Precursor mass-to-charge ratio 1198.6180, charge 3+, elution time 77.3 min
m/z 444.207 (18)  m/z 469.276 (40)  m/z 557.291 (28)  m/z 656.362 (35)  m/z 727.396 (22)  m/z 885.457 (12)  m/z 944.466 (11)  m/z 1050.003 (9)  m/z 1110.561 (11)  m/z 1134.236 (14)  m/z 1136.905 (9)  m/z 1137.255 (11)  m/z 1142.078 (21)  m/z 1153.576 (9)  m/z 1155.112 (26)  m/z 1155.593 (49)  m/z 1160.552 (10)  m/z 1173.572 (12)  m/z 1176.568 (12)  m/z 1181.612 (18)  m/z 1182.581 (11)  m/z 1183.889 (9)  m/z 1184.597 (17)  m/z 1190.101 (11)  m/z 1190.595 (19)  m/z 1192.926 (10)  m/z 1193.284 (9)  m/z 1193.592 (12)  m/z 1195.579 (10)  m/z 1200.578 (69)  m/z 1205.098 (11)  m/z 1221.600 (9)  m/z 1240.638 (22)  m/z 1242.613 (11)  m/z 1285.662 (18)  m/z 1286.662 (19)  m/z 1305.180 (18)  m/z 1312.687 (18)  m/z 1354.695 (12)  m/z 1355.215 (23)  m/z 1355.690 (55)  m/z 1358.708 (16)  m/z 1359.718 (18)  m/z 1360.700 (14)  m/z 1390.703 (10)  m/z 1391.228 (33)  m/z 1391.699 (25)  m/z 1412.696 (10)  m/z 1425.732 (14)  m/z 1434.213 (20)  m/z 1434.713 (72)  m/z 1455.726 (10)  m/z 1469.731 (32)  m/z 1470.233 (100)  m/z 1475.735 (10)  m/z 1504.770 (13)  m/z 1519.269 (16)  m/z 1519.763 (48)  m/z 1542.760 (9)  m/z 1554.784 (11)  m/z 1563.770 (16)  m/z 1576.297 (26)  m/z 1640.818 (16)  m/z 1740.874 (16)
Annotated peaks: {"469.276": "y4", "944.466": "y9", "1312.687": "y13", "1425.732": "y14", "1554.784": "y15", "1740.874": "y16", "1050.003": "y19²⁺", "1155.112": "y21²⁺", "1355.215": "y25²⁺", "1390.703": "y26²⁺", "1434.213": "y27²⁺", "1469.731": "y28²⁺", "1519.269": "y29²⁺", "444.207": "b4", "557.291": "b5", "656.362": "b6", "727.396": "b7", "885.457": "b9", "1285.662": "b13", "1182.581": "y12-NH3", "1360.700": "b26-NH3²⁺", "1192.926": "prec-NH3³⁺", "1286.662": "b13+i", "1470.233": "y28²⁺+i", "1519.763": "y29²⁺+i"}
Possible sequences:
- GEKELVASATEAVPISRDWELLPSASTSAEPQPK | 90%
PTMs: none | Formula: C157H253N41O55 | Theoretical neutral mass: 3592.8261 Da | Precursor error: +1.7 ppm | Intensity explained: 44% | Bonds covered: 14 of 33 | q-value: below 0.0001 | Protein match: Protein PRRC2A (Prrc2a, Q7TSC1) | Protein positions: 1780-1813 | Organism: Mus musculus | Measured neutral mass: 3592.832 Da | Residues whose order the peaks leave open: G1-E4, T10-V13, P14-I15, S16-D18, L22-A25, S26-E30, P31-K34

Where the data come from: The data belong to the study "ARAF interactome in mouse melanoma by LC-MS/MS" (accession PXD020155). The material is from Mus musculus. Experimental condition: strain: NRAS-mutated mouse melanoma cells; material: cultured melanoma cells; medium: HAM F-12 with 10% fetal bovine serum; extract: anti-ARAF immunoprecipitation, on-bead tryptic digest. Digestion protease: trypsin. The instrument in this experiment was Q Exactive HF-X; ions were fragmented by HCD.